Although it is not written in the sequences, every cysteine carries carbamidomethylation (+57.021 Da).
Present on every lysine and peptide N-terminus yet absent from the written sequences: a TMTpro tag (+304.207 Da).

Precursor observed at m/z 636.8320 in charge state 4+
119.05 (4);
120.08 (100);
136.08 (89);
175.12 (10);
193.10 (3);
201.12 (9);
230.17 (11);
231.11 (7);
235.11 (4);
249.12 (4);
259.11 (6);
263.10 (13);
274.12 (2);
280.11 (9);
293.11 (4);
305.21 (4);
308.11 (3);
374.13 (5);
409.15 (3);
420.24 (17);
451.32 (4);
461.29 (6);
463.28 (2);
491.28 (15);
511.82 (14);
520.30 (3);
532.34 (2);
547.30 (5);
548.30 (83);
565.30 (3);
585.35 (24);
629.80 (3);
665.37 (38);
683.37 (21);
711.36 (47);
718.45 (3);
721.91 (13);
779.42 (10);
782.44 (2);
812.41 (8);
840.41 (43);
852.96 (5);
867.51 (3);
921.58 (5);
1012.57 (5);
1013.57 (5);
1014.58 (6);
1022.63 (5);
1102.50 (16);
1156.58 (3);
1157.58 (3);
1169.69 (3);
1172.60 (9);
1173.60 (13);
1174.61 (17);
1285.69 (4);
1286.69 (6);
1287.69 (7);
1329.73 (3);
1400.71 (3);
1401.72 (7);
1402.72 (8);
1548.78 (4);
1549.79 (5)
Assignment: DAGYEFDICFTSVQKR
Confidence: 99%
Other candidates: nothing close
PTMs: only the fixed ones
Backbone bonds with an ion: 12 of 15
Protein: Phosphoglycerate mutase 1 (PGAM1, P18669)
Measured neutral mass: 2543.299 Da
Assignments:
120.08: Imm-F
136.08: Imm-Y
175.12: y1
231.11: int FT-H2O
235.11: int FD-CO
249.12: int FT
263.10: int FD
274.12: int IC
280.11: int CF-CO
293.11: int YE
305.21: whole tag
308.11: int CF
409.15: int CFT
420.24: b1
461.29: y5++
463.28: a2
491.28: b2
511.82: y6++
520.30: a3
548.30: b3
585.35: y7++
665.37: y8++
683.37: a4
711.36: b4
718.45: y3-NH3
721.91: y9++
779.42: y10++
812.41: a5
840.41: b5
852.96: y11++
921.58: y5
1022.63: y6
1102.50: b7
1169.69: y7
1329.73: y8

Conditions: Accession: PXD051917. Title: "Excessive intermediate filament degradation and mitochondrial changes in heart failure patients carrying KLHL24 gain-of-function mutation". Origin (species): Homo sapiens. The protease used was trypsin. Acquisition: HCD on Orbitrap Exploris 480.